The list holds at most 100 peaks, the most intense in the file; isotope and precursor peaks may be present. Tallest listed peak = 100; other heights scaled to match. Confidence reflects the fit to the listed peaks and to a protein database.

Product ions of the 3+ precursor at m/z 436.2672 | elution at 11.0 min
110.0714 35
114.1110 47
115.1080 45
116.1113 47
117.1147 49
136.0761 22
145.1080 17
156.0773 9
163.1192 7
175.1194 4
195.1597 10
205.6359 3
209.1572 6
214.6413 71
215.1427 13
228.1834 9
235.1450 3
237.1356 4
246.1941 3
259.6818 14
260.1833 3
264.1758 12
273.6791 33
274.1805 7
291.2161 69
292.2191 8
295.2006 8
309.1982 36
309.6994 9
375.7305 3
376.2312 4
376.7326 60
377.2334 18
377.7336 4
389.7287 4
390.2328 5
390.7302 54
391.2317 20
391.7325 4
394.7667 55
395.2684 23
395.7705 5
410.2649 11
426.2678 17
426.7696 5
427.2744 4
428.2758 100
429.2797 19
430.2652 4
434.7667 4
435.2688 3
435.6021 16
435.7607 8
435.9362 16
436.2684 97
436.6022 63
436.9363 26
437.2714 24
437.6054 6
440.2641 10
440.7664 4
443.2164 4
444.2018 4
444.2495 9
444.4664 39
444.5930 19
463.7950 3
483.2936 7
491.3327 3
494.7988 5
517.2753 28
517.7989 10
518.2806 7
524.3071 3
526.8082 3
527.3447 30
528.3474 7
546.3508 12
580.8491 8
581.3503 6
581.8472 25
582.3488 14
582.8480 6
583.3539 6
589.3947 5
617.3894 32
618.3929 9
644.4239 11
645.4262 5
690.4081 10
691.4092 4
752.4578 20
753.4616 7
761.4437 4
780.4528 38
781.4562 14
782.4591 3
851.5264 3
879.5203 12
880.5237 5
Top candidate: (+144.10)-K(+144.10)EAYVHK(+144.10)
Match confidence: 99%
Runners-up: -
Modified residues: an iTRAQ 4-plex tag on the N-terminus, an iTRAQ 4-plex tag on K1 and an iTRAQ 4-plex tag on K7 | Monoisotopic mass: 1305.7770 Da | Precursor mass error: +2.1 ppm | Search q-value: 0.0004 | Precursor neutral mass: 1305.780 Da | Residues the ladder does not order: none
Matched peaks:
- y1, 291.2161
- y2, 428.2758
- y2++, 214.6413
- y3, 527.3447
- y3++, 264.1758
- y4, 690.4081
- y5, 761.4437
- b1++, 209.1572
- b2, 546.3508
- b2++, 273.6791
- b3, 617.3894
- b3++, 309.1982
- b4, 780.4528
- b4++, 390.7302
- b5, 879.5203
- b5++, 440.2641
- y2-H2O, 410.2649
- a3, 589.3947
- a4, 752.4578
- a5, 851.5264
- precursor-H2O+++, 430.2652
- precursor+++, 436.2684
- internal VH, 237.1356
- immonium H, 110.0714
- immonium Y, 136.0761
- cleaved tag, 145.1080
- reporter, 114.1110
- reporter, 115.1080
- reporter, 116.1113
- reporter, 117.1147
- y2++ M+1, 215.1427
- b2++ M+1, 274.1805
- y1 M+1, 292.2191
- b3++ M+1, 309.6994
- b4++ M+1, 391.2317
- b4++ M+2, 391.7325
- y2 M+1, 429.2797
- precursor+++ M+1, 436.6022
- precursor+++ M+2, 436.9363
- precursor+++ M+3, 437.2714
- b5++ M+1, 440.7664
- y3 M+1, 528.3474
- b3 M+1, 618.3929
- y4 M+1, 691.4092
- a4 M+1, 753.4616
- b4 M+1, 781.4562
- b4 M+2, 782.4591
- b5 M+1, 880.5237

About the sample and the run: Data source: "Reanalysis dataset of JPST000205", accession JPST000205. Organism(s): Homo sapiens. Recorded for this sample: strain: HCT116; material: cells; health: colorectal cancer; itraq mix: metastatic clone (116, 117) vs non-metastatic parent clone (114, 115). For digestion, trypsin was used. Instrument | LTQ Orbitrap Velos.